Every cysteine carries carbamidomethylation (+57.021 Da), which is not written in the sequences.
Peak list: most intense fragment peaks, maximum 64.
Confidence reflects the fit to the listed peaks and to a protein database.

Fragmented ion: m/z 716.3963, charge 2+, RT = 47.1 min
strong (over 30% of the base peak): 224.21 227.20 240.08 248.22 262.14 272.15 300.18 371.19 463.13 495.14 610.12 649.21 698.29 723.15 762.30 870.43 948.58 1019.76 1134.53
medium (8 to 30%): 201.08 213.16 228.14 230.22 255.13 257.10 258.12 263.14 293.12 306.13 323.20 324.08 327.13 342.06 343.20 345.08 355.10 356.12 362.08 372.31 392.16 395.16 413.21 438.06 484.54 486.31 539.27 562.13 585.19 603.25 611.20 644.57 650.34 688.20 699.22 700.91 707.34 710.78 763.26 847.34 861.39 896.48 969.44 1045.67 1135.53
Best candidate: ILADASVLYDVPR (very high)
Chemical formula: C65H106N16O20; Share of listed intensity explained: 39%; Bond coverage: 10 of 12; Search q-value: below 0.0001; Species: Bacillus subtilis; Observed mass: 1430.778 Da; Order not shown by the fragments: P12-R13
Assigned peaks: 272.15 (y2) | 371.19 (y3) | 486.31 (y4) | 649.21 (y5) | 762.30 (y6) | 861.39 (y7) | 948.58 (y8) | 1019.76 (y9) | 1134.53 (y10) | 603.25 (y11++) | 227.20 (b2) | 413.21 (b4) | 255.13 (y2-NH3) | 395.16 (b4-H2O) | 707.34 (parent-H2O++) | 372.31 (y3 isotope) | 650.34 (y5 isotope) | 763.26 (y6 isotope) | 1135.53 (y10 isotope)

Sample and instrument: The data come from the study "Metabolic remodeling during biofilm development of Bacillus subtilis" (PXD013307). Taxon: Bacillus subtilis subsp. subtilis NCIB 3610 = ATCC 6051 = DSM 10. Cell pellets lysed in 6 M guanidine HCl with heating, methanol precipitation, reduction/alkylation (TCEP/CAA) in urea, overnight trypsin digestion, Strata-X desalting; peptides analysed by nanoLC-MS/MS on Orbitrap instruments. Conditions of this sample: strain: NCIB 3610; material: pellicle biofilm cells; time: 28 h. Enzyme: trypsin. Fragmentation type: HCD. Fragments were measured at unit resolution, so match them within 0.5 m/z.